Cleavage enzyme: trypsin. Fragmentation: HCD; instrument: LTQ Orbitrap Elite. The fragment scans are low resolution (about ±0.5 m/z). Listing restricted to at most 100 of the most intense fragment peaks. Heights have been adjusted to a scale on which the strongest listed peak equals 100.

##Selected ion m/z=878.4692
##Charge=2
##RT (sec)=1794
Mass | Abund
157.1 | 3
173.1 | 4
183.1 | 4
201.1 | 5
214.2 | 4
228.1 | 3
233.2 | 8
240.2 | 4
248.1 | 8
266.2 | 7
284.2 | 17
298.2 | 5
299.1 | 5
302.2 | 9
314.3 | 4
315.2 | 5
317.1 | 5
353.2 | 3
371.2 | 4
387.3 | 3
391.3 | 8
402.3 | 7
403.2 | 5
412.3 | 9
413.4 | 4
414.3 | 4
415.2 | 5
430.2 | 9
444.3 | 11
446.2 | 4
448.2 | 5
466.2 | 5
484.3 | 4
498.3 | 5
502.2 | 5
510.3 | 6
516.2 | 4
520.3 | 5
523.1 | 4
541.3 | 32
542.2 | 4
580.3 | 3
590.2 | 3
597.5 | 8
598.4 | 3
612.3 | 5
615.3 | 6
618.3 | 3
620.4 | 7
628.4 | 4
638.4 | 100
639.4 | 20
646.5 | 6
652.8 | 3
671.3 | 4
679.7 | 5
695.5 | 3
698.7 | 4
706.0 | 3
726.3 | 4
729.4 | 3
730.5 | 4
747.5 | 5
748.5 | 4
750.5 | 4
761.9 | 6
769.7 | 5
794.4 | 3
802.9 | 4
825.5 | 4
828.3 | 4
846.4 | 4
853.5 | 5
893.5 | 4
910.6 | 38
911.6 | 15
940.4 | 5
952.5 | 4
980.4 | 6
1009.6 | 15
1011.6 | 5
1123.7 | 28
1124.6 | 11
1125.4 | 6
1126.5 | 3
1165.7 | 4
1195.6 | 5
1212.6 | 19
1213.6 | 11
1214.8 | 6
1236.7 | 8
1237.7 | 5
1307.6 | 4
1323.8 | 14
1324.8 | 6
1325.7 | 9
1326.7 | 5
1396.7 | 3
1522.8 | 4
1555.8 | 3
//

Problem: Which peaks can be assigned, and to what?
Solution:
248.1,y2
444.3,y4
541.3,y5
638.4,y6
853.5,y8
910.6,y9
1009.6,y10
1123.7,y11
1236.7,y12
1323.8,y13
201.1,b2
302.2,b3
520.3,b5
747.5,b7
620.4,y6-H2O
893.5,y9-NH3
183.1,b2-H2O
284.2,b3-H2O
415.2,b4-H2O
502.2,b5-H2O
615.3,b6-H2O
729.4,b7-H2O
730.5,b7-NH3
173.1,a2
542.2,y5 M+1
639.4,y6 M+1
911.6,y9 M+1
1124.6,y11 M+1
1237.7,y12 M+1
1324.8,y13 M+1

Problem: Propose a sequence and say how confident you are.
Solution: VTTMSINVGSQPPPVTK
How sure: near certain, 99%
Lower-ranked matches: nothing close

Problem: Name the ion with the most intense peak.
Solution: That peak, m/z 638.4, is y6: the last 6 residues (PPPVTK), charge 1+.